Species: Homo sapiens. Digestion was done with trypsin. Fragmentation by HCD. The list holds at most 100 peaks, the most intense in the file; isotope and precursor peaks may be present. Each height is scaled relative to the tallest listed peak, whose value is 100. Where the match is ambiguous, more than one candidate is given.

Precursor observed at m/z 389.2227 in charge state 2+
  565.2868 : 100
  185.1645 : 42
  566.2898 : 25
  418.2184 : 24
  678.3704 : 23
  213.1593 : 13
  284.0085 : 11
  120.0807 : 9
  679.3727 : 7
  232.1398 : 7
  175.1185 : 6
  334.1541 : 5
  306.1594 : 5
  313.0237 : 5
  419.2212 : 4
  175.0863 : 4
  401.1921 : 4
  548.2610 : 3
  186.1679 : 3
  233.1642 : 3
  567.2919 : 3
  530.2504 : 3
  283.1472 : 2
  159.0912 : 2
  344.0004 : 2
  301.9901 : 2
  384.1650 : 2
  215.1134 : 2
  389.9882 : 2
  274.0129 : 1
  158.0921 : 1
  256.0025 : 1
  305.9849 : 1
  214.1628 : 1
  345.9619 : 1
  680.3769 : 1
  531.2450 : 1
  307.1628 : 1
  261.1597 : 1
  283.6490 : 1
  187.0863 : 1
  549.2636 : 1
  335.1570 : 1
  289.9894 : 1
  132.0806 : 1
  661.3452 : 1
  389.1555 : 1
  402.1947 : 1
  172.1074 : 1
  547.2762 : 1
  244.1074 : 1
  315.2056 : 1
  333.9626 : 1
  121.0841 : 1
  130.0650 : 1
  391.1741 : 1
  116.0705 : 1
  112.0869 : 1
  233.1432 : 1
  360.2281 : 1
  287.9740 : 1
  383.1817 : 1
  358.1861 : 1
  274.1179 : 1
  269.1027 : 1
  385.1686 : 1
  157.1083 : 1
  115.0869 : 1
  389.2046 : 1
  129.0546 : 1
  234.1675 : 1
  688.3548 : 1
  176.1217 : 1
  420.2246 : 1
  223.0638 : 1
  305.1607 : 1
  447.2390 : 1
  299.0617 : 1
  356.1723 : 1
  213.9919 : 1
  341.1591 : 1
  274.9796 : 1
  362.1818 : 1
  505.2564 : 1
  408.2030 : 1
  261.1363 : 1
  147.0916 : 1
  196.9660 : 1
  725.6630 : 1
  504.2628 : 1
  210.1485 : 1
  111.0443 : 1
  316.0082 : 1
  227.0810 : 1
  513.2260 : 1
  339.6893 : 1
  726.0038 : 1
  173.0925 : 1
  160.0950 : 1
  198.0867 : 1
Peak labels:
112.0869,imm(R-NH3)
120.0807,imm(F)
121.0841,imm(F) M+1
157.1083,y1-H2O
158.0921,y1-NH3
159.0912,imm(W)
160.0950,imm(W) M+1
175.1185,y1
176.1217,y1 M+1
185.1645,a2
186.1679,a2 M+1
213.1593,b2
214.1628,b2 M+1
215.1134,y2-NH3
232.1398,y2
233.1432,y2 M+1
233.1642,int. LF-CO
234.1675,int. LF-CO M+1
244.1074,int. WG
261.1597,int. LF
283.1472,y4++
283.6490,y4++ M+1
306.1594,int. FW-CO
307.1628,int. FW-CO M+1
334.1541,int. FW
335.1570,int. FW M+1
339.6893,y5++
360.2281,b3
391.1741,int. FWG
401.1921,y3-NH3
402.1947,y3-NH3 M+1
418.2184,y3
419.2212,y3 M+1
420.2246,y3 M+2
447.2390,int. LFW
504.2628,int. LFWG
547.2762,y4-H2O
548.2610,y4-NH3
549.2636,y4-NH3 M+1
565.2868,y4
566.2898,y4 M+1
567.2919,y4 M+2
661.3452,y5-NH3
678.3704,y5
679.3727,y5 M+1
680.3769,y5 M+2
Candidate: VLFWGR
Assignment confidence: 0.99
Lower-ranked matches: n/a
PTMs: none | Molecular formula: C39H56N10O7 | Theoretical neutral mass: 776.4333 Da | Mass error: -3.2 ppm | Source protein: Radial spoke head protein 9 homolog (RSPH9, Q9H1X1) | Protein positions: 44-49 | Stretches of unproven order: none